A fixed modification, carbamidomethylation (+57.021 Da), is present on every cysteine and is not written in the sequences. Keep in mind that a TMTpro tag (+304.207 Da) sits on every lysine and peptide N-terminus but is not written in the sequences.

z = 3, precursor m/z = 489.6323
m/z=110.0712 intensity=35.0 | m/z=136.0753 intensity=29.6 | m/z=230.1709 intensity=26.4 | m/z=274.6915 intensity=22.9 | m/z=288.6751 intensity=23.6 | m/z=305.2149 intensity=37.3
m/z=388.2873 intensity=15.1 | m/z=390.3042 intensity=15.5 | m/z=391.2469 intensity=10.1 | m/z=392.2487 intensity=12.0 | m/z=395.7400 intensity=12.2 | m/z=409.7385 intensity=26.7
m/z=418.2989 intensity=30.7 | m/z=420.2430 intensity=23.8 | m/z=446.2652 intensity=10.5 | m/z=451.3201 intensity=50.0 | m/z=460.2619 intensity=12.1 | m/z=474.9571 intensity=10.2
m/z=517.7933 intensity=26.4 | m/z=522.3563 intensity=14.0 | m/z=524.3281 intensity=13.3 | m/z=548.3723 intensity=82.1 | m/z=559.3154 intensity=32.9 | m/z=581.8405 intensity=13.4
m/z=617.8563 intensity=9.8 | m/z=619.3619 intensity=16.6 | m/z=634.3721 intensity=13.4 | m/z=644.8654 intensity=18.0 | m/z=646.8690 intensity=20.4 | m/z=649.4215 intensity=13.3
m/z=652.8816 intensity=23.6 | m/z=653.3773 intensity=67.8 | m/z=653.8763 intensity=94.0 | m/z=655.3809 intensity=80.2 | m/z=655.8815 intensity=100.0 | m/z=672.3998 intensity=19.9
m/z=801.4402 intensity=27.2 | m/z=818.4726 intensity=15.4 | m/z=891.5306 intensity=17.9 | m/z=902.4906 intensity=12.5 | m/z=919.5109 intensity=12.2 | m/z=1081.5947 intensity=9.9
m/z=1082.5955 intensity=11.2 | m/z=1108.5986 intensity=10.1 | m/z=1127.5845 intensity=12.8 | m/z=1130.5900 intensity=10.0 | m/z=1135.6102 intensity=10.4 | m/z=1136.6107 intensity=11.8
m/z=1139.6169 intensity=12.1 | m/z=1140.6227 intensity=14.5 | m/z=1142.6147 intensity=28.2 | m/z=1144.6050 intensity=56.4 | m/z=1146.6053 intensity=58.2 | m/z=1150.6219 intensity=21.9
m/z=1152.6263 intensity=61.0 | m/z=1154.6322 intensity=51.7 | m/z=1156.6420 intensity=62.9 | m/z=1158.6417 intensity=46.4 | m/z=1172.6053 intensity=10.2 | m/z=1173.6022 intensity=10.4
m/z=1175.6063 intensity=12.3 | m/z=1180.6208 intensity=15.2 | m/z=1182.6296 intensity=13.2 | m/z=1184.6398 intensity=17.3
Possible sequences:
  DRIETPK | firm
Modified residues: only the fixed ones; Chemical formula: C52[13C]14H113N13[15N]4O19; Theoretical neutral mass: 1465.8750 Da; Precursor error: +0.1 ppm; Backbone bonds with an ion: 5 of 6; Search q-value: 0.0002; From protein: Selenocysteine insertion sequence-binding protein 2 (SECISBP2, Q96T21); Position in protein: 420-426; Protein's organism: Homo sapiens; Order not fixed by the main ion series: I3-E4
Peaks accounted for: 451.3201 is y1, 548.3723 is y2, 274.6915 is y2^2+, 649.4215 is y3, 524.3281 is y6^2+, 420.2430 is b1, 288.6751 is b2^2+, 818.4726 is b4, 409.7385 is b4^2+, 919.5109 is b5, 460.2619 is b5^2+, 559.3154 is b2-NH3, 672.3998 is b3-NH3, 801.4402 is b4-NH3, 902.4906 is b5-NH3, 392.2487 is a1, 305.2149 is cleaved tag

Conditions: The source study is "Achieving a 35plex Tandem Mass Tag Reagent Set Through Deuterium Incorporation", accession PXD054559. Biological source: Homo sapiens. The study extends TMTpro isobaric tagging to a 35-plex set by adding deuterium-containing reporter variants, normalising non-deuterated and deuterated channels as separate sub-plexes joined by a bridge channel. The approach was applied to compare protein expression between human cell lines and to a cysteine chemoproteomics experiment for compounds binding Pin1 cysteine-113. The sample: material: cells. The sample was digested using trypsin. Tandem mass spectra were obtained by HCD.